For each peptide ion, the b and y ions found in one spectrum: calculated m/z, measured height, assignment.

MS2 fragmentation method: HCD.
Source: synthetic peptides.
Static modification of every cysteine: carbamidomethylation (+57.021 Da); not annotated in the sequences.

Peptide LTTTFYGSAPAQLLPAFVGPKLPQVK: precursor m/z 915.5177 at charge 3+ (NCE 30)
1506.941 / 7 y14
1393.857 / 15 y13
1280.772 / 100 y12
1265.707 / 4 y24^2
1183.720 / 5 y11
1164.659 / 14 y22^2
1112.683 / 5 y10
1110.547 / 4 b11
1091.125 / 38 y21^2
1009.594 / 40 y20^2
981.083 / 11 y19^2
965.614 / 8 y9
937.567 / 18 y18^2
902.048 / 65 y17^2
866.546 / 21 y8
818.003 / 3 y15^2
809.524 / 11 y7
784.388 / 3 b7
727.366 / 4 b6
697.432 / 7 y13^2
640.890 / 21 y12^2
584.377 / 3 y5
564.303 / 9 b5
471.293 / 25 y4
417.234 / 6 b4
246.181 / 3 y2
215.139 / 14 b2
147.113 / 6 y1

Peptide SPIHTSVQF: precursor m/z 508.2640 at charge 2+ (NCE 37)
850.442 / 7 b8
722.383 / 22 b7
623.315 / 41 b6
536.283 / 35 b5
435.235 / 36 b4
416.222 / 1 y7^2
361.695 / 2 b7^2
312.161 / 8 b6^2
294.145 / 11 y2
268.645 / 5 b5^2
218.121 / 1 b4^2
185.092 / 8 b2
166.086 / 100 y1

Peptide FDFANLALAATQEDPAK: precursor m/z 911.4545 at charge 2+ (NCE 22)
1675.796 / 2 b16
1559.806 / 1 y15
1507.706 / 4 b14
1412.738 / 9 y14
1392.679 / 4 b13
1341.701 / 22 y13
1227.658 / 21 y12
1135.578 / 4 b11
1114.574 / 100 y11
1043.537 / 77 y10
1034.531 / 13 b10
963.493 / 20 b9
930.453 / 93 y9
892.456 / 25 b8
859.416 / 73 y8
788.378 / 37 y7
779.372 / 25 b7
708.335 / 36 b6
687.331 / 12 y6
595.251 / 17 b5
559.272 / 11 y5
481.208 / 11 b4
430.230 / 14 y4
410.171 / 15 b3
315.203 / 27 y3
263.103 / 7 b2
147.113 / 4 y1

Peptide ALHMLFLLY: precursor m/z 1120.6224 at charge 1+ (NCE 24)
939.548 / 100 b8
826.464 / 80 b7
713.380 / 33 b6
566.312 / 15 b5
453.228 / 12 b4
322.187 / 5 b3

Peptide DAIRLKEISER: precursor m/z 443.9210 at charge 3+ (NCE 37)
874.499 / 9 y7
826.478 / 11 b7
761.415 / 8 y6
697.436 / 21 b6
633.320 / 52 y5
607.864 / 18 y10^2
572.346 / 62 y9^2
569.341 / 9 b5
515.804 / 20 y8^2
504.278 / 72 y4
456.257 / 31 b4
437.753 / 1 y7^2
413.743 / 15 b7^2
391.194 / 100 y3
381.211 / 2 y6^2
304.162 / 9 y2
300.155 / 4 b3
252.642 / 1 y4^2
228.632 / 3 b4^2
187.071 / 13 b2
175.119 / 90 y1

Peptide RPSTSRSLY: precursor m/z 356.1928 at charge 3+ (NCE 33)
726.378 / 6 y6
625.330 / 29 y5
538.298 / 9 y4
529.273 / 10 b5
443.249 / 5 b8^2
442.241 / 4 b4
386.707 / 58 b7^2
343.191 / 100 b6^2
341.193 / 9 b3
254.161 / 33 b2
182.081 / 80 y1

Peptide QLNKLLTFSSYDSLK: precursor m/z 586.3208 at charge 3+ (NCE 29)
1273.667 / 2 y11
1160.583 / 5 y10
1047.499 / 21 y9
958.572 / 1 b8
946.452 / 100 y8
814.948 / 3 y14^2
811.504 / 6 b7
805.925 / 1 b14^2
799.383 / 99 y7
758.406 / 6 y13^2
749.383 / 2 b13^2
712.351 / 47 y6
710.456 / 5 b6
701.385 / 2 y12^2
625.319 / 22 y5
597.372 / 5 b5
524.253 / 1 y9^2
484.288 / 2 b4
473.729 / 9 y8^2
462.256 / 13 y4
406.255 / 2 b7^2
400.195 / 2 y7^2
356.679 / 2 y6^2
356.193 / 1 b3
355.732 / 1 b6^2
347.229 / 17 y3
260.197 / 3 y2
242.150 / 6 b2
147.113 / 11 y1

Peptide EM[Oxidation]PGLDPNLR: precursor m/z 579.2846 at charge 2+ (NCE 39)
881.484 / 33 y8
784.431 / 15 y7
727.410 / 4 y6
614.326 / 6 y5
499.299 / 100 y4
441.246 / 5 y8^2
402.246 / 1 y3
288.203 / 2 y2
277.085 / 4 b2
175.119 / 10 y1

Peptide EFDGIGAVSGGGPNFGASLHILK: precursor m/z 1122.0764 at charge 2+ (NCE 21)
1870.872 / 7 b20
1681.902 / 29 y18
1553.844 / 34 y16
1454.775 / 100 y15
1405.638 / 7 b15
1367.743 / 34 y14
1310.722 / 20 y13
1253.700 / 19 y12
1196.679 / 19 y11
1057.555 / 9 y22^2
1049.024 / 28 b22^2
1047.474 / 14 b12
992.482 / 8 b21^2
985.583 / 9 y9
984.021 / 30 y21^2
926.507 / 89 y20^2
876.410 / 15 b9
841.455 / 43 y18^2
838.515 / 24 y8
789.378 / 54 b8
710.456 / 16 y6
690.309 / 37 b7
623.424 / 7 y5
619.272 / 11 b6
562.251 / 16 b5
510.340 / 14 y4
449.167 / 10 b4
373.281 / 9 y3
260.197 / 8 y2
147.113 / 6 y1

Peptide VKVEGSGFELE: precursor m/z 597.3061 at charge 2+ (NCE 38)
1094.536 / 1 y10
1046.552 / 1 b10
933.468 / 25 b9
804.425 / 16 b8
657.357 / 13 b7
600.335 / 4 b6
513.303 / 2 b5
456.282 / 7 b4
329.182 / 1 b7^2
327.239 / 9 b3
261.145 / 54 y2
228.171 / 14 b2
148.060 / 100 y1

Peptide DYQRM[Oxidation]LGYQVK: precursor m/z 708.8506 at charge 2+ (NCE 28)
1270.589 / 25 b10
1171.520 / 44 b9
1043.462 / 47 b8
1010.545 / 3 y8
880.398 / 31 b7
854.444 / 6 y7
823.377 / 24 b6
710.293 / 11 b5
707.409 / 8 y6
651.337 / 100 y10^2
635.798 / 24 b10^2
594.325 / 45 y5
586.264 / 40 b9^2
569.805 / 8 y9^2
563.257 / 14 b4
537.303 / 14 y4
522.234 / 24 b8^2
505.776 / 2 y8^2
440.703 / 12 b7^2
407.156 / 4 b3
374.240 / 17 y3
279.098 / 7 b2
246.181 / 77 y2
147.113 / 74 y1

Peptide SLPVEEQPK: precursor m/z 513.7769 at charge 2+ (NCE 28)
826.430 / 22 y7
729.378 / 6 y6
630.309 / 13 y5
501.267 / 2 y4
470.261 / 1 y8^2
413.719 / 100 y7^2
372.224 / 1 y3
298.176 / 1 b3
244.166 / 4 y2
201.123 / 6 b2
147.113 / 1 y1

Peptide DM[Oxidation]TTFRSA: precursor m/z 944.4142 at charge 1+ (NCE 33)
829.387 / 100 y7
768.334 / 25 b6
682.352 / 58 y6
581.304 / 81 y5
480.257 / 38 y4
333.188 / 25 y3
263.070 / 25 b2